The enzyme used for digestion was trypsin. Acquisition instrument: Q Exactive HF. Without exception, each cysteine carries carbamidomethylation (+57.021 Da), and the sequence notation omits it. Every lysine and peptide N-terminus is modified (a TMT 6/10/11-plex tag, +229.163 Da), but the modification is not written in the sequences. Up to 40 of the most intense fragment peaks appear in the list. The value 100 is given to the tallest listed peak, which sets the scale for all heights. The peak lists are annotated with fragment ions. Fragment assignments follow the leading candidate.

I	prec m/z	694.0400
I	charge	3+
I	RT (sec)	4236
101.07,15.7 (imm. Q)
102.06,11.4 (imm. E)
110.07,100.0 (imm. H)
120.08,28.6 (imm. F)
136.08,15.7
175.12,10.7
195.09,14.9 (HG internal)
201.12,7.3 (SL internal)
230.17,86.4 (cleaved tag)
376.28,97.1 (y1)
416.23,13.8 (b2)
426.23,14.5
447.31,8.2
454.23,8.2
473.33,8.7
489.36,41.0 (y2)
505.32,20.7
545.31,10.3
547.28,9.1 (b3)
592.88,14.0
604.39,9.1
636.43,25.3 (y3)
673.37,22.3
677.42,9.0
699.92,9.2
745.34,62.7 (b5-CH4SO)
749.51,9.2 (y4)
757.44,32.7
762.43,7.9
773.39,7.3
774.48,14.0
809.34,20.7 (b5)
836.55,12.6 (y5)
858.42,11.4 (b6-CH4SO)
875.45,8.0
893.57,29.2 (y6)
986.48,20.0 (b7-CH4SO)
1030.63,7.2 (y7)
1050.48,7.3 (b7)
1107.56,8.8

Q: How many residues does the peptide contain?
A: Length: 14 residues.

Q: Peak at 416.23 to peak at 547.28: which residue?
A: A difference of 131.05 is observed; it matches methionine (M), residue mass 131.04.

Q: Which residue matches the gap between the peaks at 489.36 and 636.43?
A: Measured gap 147.07 versus residue mass 147.07: a match to phenylalanine (F).

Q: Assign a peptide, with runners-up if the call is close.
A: GEMM[Oxidation]DLQHGSLFLK 95%